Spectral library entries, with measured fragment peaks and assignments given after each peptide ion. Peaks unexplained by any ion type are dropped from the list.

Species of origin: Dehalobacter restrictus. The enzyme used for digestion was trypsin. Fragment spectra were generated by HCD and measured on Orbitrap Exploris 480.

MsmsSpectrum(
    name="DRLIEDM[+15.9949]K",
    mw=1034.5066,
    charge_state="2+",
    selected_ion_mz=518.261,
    peaks=[(742.373,100,"b6"),(129.102,68,"y1-H2O"),(486.261,49,"precursor-CH4SO 2+"),(230.150,37,"y2-CH4SO"),(147.113,35,"y1"),(294.149,27,"y2"),(627.346,23,"b5"),(130.086,22,"y1-NH3"),(825.410,10,"b7-CH4SO"),(498.304,10,"b4"),(255.109,10,"b2-NH3"),(428.748,8,"y7-CH4SO 2+"),(460.747,8,"y7 2+"),(368.195,6,"b3-NH3"),(385.219,5,"b3"),(470.309,5,"a4"),(889.410,5,"b7"),(272.136,5,"b2"),(112.087,4,"immonium R-NH3"),(724.361,4,"b6-H2O"),(725.349,4,"b6-NH3"),(474.218,3,"y4-CH4SO")]
)
Confidence in the match: near certain

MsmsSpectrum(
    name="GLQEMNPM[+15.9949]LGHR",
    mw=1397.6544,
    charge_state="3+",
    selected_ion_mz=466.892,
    peaks=[(143.118,100,"a2"),(482.283,39,"y4"),(363.690,33,"y6 2+"),(662.373,29,"y6-CH4SO"),(369.199,27,"y3"),(726.371,26,"y6"),(171.113,17,"b2"),(175.119,14,"y1"),(331.690,11,"y6-CH4SO 2+"),(907.458,8,"y8-CH4SO"),(258.109,8,"int(QE)"),(230.114,7,"int(QE-CO)"),(606.273,7,"y10-NH3 2+"),(605.776,7,"y10-H2O 2+"),(776.414,7,"y7-CH4SO"),(312.178,7,"y2"),(629.319,7,"y5"),(240.098,6,"int(QE-H2O)"),(840.413,6,"y7"),(245.095,6,"int(PM[+15.9949])"),(420.711,5,"y7 2+"),(246.091,5,"int(MN)"),(565.321,5,"y5-CH4SO"),(971.454,5,"y8"),(212.103,5,"int(NP)"),(233.096,4,"int(EM-CO)"),(110.071,4,"immonium H"),(261.090,3,"int(EM)"),(299.171,2,"b3"),(541.747,2,"y9-H2O 2+"),(503.191,2,"int(QEMN)"),(112.087,2,"immonium R-NH3"),(371.138,2,"int(QEM-H2O)"),(486.232,2,"y8 2+"),(389.149,2,"int(QEM)")]
)
Confidence in the match: very likely